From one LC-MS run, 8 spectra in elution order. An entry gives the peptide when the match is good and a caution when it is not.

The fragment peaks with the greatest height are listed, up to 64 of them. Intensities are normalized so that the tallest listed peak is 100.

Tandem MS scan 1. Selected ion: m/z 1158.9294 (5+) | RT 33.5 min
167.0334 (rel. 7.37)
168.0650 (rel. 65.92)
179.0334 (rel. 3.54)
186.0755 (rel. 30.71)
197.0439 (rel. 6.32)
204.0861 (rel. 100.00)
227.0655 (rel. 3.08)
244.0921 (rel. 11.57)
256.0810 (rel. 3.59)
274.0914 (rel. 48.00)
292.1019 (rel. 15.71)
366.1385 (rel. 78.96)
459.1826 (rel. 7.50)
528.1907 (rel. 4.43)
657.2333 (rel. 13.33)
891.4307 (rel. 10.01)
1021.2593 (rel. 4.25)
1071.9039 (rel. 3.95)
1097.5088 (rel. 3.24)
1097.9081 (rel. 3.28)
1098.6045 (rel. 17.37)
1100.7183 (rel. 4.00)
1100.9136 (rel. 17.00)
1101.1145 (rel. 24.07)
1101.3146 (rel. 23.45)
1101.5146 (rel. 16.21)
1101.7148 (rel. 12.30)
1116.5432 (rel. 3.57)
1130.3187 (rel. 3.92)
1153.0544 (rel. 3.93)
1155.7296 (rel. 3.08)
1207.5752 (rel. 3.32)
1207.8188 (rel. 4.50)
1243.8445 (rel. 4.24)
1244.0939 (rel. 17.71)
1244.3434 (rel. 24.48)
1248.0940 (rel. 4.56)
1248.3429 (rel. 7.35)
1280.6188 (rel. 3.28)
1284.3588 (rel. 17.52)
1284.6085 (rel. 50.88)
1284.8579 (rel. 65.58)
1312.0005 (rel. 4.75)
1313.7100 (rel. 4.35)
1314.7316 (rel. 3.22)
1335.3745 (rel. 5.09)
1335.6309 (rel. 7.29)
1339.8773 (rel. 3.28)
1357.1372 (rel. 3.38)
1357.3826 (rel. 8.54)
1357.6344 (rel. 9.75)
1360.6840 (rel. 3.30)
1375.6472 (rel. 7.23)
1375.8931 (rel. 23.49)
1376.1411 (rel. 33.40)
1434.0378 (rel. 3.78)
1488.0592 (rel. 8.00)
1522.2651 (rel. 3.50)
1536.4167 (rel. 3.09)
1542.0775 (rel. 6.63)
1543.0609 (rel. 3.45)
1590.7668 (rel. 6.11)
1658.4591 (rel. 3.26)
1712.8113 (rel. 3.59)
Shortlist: not identified

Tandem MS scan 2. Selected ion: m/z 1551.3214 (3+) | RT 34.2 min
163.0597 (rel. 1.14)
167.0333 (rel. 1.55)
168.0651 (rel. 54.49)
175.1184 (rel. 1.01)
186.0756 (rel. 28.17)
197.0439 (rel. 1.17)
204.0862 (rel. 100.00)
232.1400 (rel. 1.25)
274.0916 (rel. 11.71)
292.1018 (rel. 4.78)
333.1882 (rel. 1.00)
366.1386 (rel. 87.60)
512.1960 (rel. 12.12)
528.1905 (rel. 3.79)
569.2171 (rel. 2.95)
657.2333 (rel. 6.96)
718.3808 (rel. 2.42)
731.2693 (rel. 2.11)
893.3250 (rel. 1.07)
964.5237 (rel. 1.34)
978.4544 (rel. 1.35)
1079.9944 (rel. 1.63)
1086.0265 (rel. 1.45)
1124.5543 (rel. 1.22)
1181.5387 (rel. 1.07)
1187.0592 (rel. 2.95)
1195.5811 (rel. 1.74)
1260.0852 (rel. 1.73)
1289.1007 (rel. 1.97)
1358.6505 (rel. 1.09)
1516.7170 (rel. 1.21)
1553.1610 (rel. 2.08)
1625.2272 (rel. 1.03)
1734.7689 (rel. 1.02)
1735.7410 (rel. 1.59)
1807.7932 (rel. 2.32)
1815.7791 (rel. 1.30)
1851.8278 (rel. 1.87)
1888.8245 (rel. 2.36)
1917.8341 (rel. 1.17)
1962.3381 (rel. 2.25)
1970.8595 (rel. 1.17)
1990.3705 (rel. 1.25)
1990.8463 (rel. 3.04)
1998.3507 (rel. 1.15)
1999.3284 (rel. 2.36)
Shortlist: none found

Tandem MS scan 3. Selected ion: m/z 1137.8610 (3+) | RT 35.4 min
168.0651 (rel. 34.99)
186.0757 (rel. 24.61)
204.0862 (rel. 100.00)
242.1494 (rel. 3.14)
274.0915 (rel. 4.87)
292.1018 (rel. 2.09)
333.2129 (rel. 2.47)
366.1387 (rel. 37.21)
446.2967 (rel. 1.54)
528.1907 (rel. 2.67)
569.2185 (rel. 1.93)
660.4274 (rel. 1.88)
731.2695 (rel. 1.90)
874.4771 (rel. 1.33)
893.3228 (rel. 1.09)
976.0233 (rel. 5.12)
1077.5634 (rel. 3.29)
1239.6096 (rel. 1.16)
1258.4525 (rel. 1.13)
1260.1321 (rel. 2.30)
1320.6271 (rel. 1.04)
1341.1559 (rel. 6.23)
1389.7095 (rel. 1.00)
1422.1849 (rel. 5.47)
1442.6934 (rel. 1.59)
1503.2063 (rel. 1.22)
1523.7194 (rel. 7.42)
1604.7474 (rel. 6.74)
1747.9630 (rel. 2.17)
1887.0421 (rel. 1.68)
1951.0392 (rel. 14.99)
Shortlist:
* LQLSNGNM[Oxidation]TLTLLSVK carrying about 1664 Da of N-glycan of unsettled composition (confidence 0.90)
Assigned peaks: oxonium HexNAc-2H2O (168.0651); oxonium HexNAc-H2O (186.0757); oxonium HexNAc (204.0862); b2 (242.1494); y3 (333.2129); oxonium HexHexNAc (366.1387); y4 (446.2967); oxonium Hex2HexNAc (528.1907); y6 (660.4274); Y0^2 (874.4771); Y1^2 (976.0233); Y2^2 (1077.5634); Y4^2 (1239.6096); Y5^2 (1320.6271); Y0 (1747.9630); Y1 (1951.0392)

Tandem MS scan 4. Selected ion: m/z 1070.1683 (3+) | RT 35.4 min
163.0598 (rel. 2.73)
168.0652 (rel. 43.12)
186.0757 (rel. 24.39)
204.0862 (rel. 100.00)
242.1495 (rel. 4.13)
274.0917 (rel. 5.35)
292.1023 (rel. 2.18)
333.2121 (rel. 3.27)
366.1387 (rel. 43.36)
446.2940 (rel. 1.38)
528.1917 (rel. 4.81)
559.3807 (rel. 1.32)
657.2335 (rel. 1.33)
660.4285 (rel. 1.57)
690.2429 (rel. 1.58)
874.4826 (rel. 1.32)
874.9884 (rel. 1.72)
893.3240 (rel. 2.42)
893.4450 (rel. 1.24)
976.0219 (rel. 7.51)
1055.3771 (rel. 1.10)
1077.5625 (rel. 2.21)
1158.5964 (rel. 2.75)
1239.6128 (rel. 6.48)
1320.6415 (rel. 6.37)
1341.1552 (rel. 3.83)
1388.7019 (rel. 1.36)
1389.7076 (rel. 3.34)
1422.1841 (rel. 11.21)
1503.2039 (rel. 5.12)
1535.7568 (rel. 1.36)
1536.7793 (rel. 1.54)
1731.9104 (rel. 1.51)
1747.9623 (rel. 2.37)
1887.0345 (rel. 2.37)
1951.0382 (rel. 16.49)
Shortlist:
* LQLSNGNM[Oxidation]TLTLLSVK, glycosylated (about 1461 Da of glycan, composition uncertain) (confidence 0.90)
Assigned peaks: oxonium HexNAc-2H2O (168.0652); oxonium HexNAc-H2O (186.0757); oxonium HexNAc (204.0862); b2 (242.1495); y3 (333.2121); oxonium HexHexNAc (366.1387); y4 (446.2940); oxonium Hex2HexNAc (528.1917); y5 (559.3807); y6 (660.4285); Y0^2 (874.4826); Y0^2+i (874.9884); Y1^2 (976.0219); Y2^2 (1077.5625); Y3^2 (1158.5964); Y4^2 (1239.6128); Y5^2 (1320.6415); Y0 (1747.9623); Y1 (1951.0382)

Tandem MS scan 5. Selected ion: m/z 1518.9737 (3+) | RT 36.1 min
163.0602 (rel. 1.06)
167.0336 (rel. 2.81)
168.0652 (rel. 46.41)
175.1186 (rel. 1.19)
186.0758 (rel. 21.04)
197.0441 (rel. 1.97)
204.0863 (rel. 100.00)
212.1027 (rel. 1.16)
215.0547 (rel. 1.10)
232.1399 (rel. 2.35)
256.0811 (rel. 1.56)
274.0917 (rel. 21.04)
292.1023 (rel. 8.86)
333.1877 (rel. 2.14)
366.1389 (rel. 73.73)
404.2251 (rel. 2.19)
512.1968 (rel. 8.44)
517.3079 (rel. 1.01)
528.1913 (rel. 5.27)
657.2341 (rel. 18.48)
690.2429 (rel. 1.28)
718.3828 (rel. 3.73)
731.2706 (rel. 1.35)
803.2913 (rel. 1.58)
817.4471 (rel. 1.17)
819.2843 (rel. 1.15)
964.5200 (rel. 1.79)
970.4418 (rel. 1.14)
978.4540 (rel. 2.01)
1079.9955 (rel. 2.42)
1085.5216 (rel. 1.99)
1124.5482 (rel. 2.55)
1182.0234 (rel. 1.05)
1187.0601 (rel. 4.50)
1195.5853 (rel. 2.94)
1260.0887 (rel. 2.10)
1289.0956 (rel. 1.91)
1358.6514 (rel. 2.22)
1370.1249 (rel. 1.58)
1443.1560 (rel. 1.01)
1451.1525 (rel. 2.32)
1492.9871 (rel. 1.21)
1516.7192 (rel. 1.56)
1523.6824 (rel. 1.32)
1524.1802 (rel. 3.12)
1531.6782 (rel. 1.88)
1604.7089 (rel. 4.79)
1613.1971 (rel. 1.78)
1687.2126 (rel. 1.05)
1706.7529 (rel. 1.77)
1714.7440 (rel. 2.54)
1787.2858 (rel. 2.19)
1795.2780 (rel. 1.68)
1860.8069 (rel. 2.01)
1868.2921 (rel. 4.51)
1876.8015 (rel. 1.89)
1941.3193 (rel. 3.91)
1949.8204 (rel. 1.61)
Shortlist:
* ITPNNN[Glycan:HexNAc4Hex7Fuc1NeuAc1]GTYAC[Carbamidomethyl]FVSNLATGR with an M+1 precursor (confidence 0.90)
Calculated monoisotopic mass: 4552.8679 Da; Bonds covered: 13 of 19; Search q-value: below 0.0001
Assigned peaks: oxonium HexNAc-2H2O (168.0652); y1 (175.1186); oxonium HexNAc-H2O (186.0758); oxonium HexNAc (204.0863); int PN (212.1027); y2 (232.1399); oxonium NeuAc-H2O (274.0917); oxonium NeuAc (292.1023); y3 (333.1877); oxonium HexHexNAc (366.1389); y4 (404.2251); oxonium HexHexNAcFuc (512.1968); y5 (517.3079); oxonium Hex2HexNAc (528.1913); oxonium HexHexNAcNeuAc (657.2341); y7 (718.3828); y8 (817.4471); y9 (964.5200); y18^2 (978.4540); Y0^2 (1085.5216); y10 (1124.5482); Y1^2 (1187.0601); y11 (1195.5853); Y1+Fuc^2 (1260.0887); y12 (1358.6514); y14 (1516.7192); Y5^2 (1531.6782)

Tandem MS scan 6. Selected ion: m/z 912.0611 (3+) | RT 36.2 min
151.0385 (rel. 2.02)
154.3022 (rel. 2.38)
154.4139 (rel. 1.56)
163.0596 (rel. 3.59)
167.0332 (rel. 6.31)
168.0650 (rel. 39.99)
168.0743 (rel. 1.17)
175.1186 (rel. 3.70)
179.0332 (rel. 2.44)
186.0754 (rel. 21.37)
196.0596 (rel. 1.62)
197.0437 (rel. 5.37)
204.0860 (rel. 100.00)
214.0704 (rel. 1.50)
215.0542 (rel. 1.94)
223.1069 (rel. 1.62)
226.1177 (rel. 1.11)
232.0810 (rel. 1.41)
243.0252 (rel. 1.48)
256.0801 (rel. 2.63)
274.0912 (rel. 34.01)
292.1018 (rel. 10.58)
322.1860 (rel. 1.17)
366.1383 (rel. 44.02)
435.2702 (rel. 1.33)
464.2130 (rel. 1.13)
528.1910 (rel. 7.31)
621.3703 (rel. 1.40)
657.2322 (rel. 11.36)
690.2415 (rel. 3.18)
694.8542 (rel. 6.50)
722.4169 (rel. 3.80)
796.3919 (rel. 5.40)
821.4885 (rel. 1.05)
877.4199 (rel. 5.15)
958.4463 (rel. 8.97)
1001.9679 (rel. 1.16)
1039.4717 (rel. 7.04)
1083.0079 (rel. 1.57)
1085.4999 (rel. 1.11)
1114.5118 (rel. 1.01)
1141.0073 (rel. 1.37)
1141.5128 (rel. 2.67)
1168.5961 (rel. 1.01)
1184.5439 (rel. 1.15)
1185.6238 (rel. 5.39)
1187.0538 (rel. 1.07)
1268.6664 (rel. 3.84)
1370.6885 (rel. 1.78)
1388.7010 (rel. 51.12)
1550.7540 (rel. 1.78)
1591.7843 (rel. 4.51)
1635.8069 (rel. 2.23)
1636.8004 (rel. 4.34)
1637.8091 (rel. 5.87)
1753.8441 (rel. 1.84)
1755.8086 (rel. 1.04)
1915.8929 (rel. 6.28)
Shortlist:
* SYN[Glycan:HexNAc3Hex4NeuAc1]VTSVLFR (confidence 0.90)
Calculated monoisotopic mass: 2733.1638 Da; Bonds covered: 6 of 9; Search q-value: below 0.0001
Assigned peaks: oxonium HexNAc-2H2O (168.0650); y1 (175.1186); oxonium HexNAc-H2O (186.0754); oxonium HexNAc (204.0860); a2 (223.1069); oxonium NeuAc-H2O (274.0912); oxonium NeuAc (292.1018); y2 (322.1860); oxonium HexHexNAc (366.1383); y3 (435.2702); b4 (464.2130); oxonium Hex2HexNAc (528.1910); y5 (621.3703); oxonium HexHexNAcNeuAc (657.2322); Y1^2 (694.8542); y6 (722.4169); Y2^2 (796.3919); y7 (821.4885); Y3^2 (877.4199); Y4^2 (958.4463); Y5^2 (1039.4717); Y0 (1185.6238); Y1 (1388.7010); Y2 (1591.7843); Y3 (1753.8441); Y4 (1915.8929)

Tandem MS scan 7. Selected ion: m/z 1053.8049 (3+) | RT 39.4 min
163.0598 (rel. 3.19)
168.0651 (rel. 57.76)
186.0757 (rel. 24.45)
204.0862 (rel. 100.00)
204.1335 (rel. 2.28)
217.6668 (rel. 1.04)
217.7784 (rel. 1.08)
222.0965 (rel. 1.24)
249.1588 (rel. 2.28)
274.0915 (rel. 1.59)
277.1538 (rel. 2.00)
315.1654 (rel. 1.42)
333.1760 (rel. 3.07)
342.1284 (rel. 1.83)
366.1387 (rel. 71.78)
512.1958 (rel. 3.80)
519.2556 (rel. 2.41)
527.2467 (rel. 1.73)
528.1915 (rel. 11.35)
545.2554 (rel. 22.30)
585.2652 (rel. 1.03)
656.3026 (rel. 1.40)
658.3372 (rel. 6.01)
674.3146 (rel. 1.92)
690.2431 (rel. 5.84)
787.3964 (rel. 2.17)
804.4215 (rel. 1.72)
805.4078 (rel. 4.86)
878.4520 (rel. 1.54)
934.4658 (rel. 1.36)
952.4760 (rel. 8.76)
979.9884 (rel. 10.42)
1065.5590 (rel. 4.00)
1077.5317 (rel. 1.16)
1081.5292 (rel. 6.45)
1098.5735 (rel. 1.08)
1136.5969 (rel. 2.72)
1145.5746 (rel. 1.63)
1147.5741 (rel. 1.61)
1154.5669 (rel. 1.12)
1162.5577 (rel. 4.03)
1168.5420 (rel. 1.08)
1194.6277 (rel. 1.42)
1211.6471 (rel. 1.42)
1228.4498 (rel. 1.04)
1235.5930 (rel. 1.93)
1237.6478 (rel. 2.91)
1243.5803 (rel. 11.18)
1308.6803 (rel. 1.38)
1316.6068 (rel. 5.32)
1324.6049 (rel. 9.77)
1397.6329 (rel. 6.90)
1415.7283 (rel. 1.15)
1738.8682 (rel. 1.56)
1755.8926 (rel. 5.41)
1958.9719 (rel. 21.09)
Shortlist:
* YLGN[Glycan:HexNAc3Hex4Fuc1]ATAIFFLPDEGK (confidence 0.90)
Calculated monoisotopic mass: 3158.3953 Da; Bonds covered: 10 of 15; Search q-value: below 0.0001
Assigned peaks: oxonium HexNAc-2H2O (168.0651); oxonium HexNAc-H2O (186.0757); oxonium HexNAc (204.0862); y2 (204.1335); a2 (249.1588); b2 (277.1538); y3-18 (315.1654); y3 (333.1760); int PDE (342.1284); oxonium HexHexNAc (366.1387); oxonium HexHexNAcFuc (512.1958); b5 (519.2556); y5-18 (527.2467); oxonium Hex2HexNAc (528.1915); y5 (545.2554); y6 (658.3372); b7-17 (674.3146); b8-17 (787.3964); b8 (804.4215); y7 (805.4078); Y0^2 (878.4520); b9-17 (934.4658); y8 (952.4760); Y1^2 (979.9884); y9 (1065.5590); b10-17 (1081.5292); y10 (1136.5969); Y2+Fuc^2 (1154.5669); Y3^2 (1162.5577); b11-17 (1194.6277); b11 (1211.6471); y11 (1237.6478); Y4^2 (1243.5803); Y5^2 (1324.6049); Y0 (1755.8926); Y1 (1958.9719)

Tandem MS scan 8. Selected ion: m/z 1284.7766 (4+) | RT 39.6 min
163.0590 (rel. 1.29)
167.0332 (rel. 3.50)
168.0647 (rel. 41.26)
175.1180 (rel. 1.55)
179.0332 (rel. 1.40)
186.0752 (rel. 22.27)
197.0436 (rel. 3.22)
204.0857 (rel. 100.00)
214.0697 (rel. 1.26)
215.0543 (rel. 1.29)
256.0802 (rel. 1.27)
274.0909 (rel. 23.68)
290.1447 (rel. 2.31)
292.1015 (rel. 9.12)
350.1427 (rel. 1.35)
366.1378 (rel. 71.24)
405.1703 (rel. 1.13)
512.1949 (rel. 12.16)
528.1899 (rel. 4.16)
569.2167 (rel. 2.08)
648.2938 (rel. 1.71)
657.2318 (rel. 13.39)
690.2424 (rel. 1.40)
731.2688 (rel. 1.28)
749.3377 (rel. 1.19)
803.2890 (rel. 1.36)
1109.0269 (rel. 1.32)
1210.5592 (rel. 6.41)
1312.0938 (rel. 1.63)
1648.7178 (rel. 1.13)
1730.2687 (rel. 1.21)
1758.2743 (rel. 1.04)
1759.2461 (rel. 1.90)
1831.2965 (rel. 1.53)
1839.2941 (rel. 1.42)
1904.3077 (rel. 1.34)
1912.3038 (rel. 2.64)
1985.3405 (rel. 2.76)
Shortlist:
* SLGSGGSVSQLFSN[Glycan:HexNAc6Hex6Fuc1NeuAc2]FTGSVDDR (confidence 0.90)
Calculated monoisotopic mass: 5135.0765 Da; Bonds covered: 5 of 21; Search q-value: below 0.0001
Assigned peaks: oxonium HexNAc-2H2O (168.0647); y1 (175.1180); oxonium HexNAc-H2O (186.0752); oxonium HexNAc (204.0857); oxonium NeuAc-H2O (274.0909); y2 (290.1447); oxonium NeuAc (292.1015); oxonium HexHexNAc (366.1378); y3 (405.1703); oxonium HexHexNAcFuc (512.1949); oxonium Hex2HexNAc (528.1899); y6 (648.2938); oxonium HexHexNAcNeuAc (657.2318); y7 (749.3377); Y0^2 (1109.0269); Y1^2 (1210.5592); Y2^2 (1312.0938)

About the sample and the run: Proteolytic enzyme: trypsin. Acquired with HCD fragmentation.